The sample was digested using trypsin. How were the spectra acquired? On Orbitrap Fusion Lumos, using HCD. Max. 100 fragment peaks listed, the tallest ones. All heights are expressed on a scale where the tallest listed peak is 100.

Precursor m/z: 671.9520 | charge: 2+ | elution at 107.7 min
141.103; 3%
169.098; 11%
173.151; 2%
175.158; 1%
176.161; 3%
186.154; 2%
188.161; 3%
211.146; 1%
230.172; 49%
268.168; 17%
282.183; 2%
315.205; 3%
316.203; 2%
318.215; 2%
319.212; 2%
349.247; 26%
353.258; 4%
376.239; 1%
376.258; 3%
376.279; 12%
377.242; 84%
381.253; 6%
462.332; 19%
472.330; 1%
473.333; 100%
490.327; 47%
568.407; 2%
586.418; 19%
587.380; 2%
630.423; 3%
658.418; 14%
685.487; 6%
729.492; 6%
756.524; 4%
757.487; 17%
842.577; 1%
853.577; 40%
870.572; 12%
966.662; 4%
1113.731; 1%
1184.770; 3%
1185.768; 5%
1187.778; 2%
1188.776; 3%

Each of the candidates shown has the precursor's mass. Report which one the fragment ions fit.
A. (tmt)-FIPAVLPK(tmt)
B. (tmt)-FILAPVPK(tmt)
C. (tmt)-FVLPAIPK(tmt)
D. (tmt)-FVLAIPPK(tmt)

Selected: A, (tmt)-FIPAVLPK(tmt).

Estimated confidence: very strong
Peak identities: y1 = 376.28; y2 = 473.33; y3 = 586.42; y4 = 685.49; y5 = 756.52; y6 = 853.58; y7 = 966.66; b1 = 377.24; b2 = 490.33; b3 = 587.38; b4 = 658.42; b5 = 757.49; b6 = 870.57; y3-H2O = 568.41; a1 = 349.25; a2 = 462.33; a4 = 630.42; a5 = 729.49; a6 = 842.58; internal PA-CO = 141.10; internal PA = 169.10; internal IP = 211.15; internal PAV = 268.17; internal IPA = 282.18; internal IPAV = 381.25; cleaved tag = 230.17